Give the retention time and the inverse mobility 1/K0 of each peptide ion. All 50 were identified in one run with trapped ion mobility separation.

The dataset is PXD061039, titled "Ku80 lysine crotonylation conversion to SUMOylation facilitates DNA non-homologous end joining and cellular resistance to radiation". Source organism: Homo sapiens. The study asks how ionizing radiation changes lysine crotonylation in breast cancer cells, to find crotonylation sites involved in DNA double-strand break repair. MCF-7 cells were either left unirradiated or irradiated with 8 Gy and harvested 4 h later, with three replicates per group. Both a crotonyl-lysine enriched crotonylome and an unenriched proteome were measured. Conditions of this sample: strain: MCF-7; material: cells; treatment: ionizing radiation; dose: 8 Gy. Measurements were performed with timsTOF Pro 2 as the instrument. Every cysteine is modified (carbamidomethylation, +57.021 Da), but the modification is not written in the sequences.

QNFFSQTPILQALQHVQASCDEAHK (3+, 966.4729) RT 68.7 min; 1/K0 = 1.088
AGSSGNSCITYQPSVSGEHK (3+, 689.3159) RT 10.5 min; 1/K0 = 0.906
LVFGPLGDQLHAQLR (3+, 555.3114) RT 52.9 min; 1/K0 = 0.877
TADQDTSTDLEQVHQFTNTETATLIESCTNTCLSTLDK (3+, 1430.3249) RT 70.5 min; 1/K0 = 1.178
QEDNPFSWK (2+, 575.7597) RT 33.2 min; 1/K0 = 0.891
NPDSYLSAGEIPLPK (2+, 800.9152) RT 53.2 min; 1/K0 = 1.042
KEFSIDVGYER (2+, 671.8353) RT 26.0 min; 1/K0 = 0.961
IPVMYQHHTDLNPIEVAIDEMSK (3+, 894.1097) RT 71.0 min; 1/K0 = 1.010
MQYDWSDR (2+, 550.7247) RT 18.5 min; 1/K0 = 0.883
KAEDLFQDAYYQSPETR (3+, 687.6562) RT 35.5 min; 1/K0 = 0.889
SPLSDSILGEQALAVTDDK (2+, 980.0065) RT 60.7 min; 1/K0 = 1.175
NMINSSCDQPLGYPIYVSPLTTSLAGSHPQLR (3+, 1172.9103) RT 73.0 min; 1/K0 = 1.112
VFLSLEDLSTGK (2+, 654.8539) RT 57.7 min; 1/K0 = 0.990
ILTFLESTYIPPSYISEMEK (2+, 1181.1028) RT 79.9 min; 1/K0 = 1.312
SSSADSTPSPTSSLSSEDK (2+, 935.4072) RT 13.0 min; 1/K0 = 1.096
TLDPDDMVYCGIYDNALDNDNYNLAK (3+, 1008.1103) RT 73.6 min; 1/K0 = 1.072
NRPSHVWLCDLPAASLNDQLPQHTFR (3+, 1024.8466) RT 50.7 min; 1/K0 = 1.067
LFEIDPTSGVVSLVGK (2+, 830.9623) RT 74.3 min; 1/K0 = 1.084
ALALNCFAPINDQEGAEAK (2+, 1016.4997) RT 50.6 min; 1/K0 = 1.178
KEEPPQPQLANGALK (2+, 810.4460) RT 16.3 min; 1/K0 = 1.049
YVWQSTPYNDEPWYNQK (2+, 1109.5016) RT 50.9 min; 1/K0 = 1.216
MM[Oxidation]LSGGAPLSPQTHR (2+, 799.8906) RT 17.1 min; 1/K0 = 1.062
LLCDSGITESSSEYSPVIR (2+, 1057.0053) RT 46.2 min; 1/K0 = 1.186
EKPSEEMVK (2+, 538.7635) RT 2.1 min; 1/K0 = 0.858
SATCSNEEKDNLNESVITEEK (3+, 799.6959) RT 17.1 min; 1/K0 = 0.944
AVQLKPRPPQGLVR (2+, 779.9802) RT 16.7 min; 1/K0 = 1.089
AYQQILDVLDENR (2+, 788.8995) RT 58.1 min; 1/K0 = 1.058
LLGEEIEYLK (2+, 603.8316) RT 47.3 min; 1/K0 = 0.941
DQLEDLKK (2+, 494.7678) RT 7.3 min; 1/K0 = 0.840
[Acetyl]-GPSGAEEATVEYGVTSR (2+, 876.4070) RT 88.6 min; 1/K0 = 1.090
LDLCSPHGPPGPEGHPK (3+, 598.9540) RT 13.1 min; 1/K0 = 0.813
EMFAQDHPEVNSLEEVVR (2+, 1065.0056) RT 47.1 min; 1/K0 = 1.230
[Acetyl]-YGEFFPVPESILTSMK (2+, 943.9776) RT 88.1 min; 1/K0 = 1.147
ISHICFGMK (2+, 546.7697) RT 17.7 min; 1/K0 = 0.872
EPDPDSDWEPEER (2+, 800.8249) RT 23.0 min; 1/K0 = 1.019
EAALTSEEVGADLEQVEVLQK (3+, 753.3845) RT 62.2 min; 1/K0 = 0.999
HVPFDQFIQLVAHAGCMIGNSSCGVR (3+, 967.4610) RT 81.8 min; 1/K0 = 1.060
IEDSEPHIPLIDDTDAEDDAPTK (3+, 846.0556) RT 49.0 min; 1/K0 = 0.961
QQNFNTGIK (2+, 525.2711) RT 8.6 min; 1/K0 = 0.869
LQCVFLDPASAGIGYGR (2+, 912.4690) RT 59.0 min; 1/K0 = 1.121
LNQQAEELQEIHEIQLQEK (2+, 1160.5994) RT 40.0 min; 1/K0 = 1.327
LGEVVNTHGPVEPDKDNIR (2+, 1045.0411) RT 19.1 min; 1/K0 = 1.200
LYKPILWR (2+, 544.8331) RT 30.4 min; 1/K0 = 0.919
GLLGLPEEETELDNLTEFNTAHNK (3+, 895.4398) RT 71.2 min; 1/K0 = 1.089
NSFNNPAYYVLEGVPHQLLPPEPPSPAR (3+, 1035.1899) RT 77.8 min; 1/K0 = 1.030
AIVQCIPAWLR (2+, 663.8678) RT 59.8 min; 1/K0 = 0.951
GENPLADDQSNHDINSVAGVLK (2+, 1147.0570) RT 43.3 min; 1/K0 = 1.254
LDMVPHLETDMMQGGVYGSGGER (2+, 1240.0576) RT 56.5 min; 1/K0 = 1.300
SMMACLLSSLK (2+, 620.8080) RT 64.2 min; 1/K0 = 0.966
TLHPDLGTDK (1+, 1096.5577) RT 8.0 min; 1/K0 = 1.038